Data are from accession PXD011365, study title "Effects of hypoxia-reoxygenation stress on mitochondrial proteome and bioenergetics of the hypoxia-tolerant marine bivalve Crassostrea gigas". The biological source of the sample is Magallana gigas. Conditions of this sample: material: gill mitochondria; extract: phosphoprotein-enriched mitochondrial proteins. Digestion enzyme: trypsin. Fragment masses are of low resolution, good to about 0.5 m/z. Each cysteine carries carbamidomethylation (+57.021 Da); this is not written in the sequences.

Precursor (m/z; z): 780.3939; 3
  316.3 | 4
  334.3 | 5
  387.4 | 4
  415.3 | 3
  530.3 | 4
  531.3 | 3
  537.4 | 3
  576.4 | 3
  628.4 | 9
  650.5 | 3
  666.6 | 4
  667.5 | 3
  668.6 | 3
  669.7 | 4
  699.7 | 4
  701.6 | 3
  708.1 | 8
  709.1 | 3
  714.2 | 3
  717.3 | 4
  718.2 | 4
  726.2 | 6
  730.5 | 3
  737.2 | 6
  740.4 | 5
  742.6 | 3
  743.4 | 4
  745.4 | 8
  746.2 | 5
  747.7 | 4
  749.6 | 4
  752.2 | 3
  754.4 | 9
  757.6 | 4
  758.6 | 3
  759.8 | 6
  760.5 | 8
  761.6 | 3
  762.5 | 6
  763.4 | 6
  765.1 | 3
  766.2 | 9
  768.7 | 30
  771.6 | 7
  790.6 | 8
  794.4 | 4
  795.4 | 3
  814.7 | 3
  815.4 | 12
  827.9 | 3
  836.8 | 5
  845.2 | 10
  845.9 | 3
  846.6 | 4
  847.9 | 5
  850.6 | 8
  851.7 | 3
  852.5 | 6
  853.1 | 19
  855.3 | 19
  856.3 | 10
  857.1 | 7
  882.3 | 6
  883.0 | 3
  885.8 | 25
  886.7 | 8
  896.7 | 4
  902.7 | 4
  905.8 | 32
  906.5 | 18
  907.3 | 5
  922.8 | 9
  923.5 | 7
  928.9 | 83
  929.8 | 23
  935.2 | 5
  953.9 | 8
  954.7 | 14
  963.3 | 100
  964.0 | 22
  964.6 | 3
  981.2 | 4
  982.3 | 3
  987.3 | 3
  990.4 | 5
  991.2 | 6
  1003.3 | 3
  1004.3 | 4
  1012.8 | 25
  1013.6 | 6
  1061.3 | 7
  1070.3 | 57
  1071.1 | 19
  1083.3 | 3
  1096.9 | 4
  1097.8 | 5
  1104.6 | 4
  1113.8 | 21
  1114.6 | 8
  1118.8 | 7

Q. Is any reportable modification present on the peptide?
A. No reportable modification.

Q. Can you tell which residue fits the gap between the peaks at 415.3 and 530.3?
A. The interval measures 115.0 and matches aspartate (D), residue mass 115.0.

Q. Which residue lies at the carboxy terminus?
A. Arginine (R).

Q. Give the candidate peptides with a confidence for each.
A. LSDVDTEEDLSVLEGALQIHR (confidence 99%)

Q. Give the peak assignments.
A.
y8 923.5
y15++ 855.3
y16++ 905.8
y17++ 963.3
y18++ 1012.8
y19++ 1070.3
y20++ 1113.8
b4 415.3
b5 530.3
b7 760.5
b9 1004.3
b7 iso1 761.6

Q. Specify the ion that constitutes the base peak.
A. Peak at m/z 963.3, assigned y17++: the last 17 residues (DTEEDLSVLEGALQIHR), charge 2+.

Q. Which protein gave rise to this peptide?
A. Glycosyltransferase 2-like domain-containing protein (A0A8W8LL96), residues 230 to 250; number of other genes with the same peptide: 2.

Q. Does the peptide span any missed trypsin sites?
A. The peptide contains none.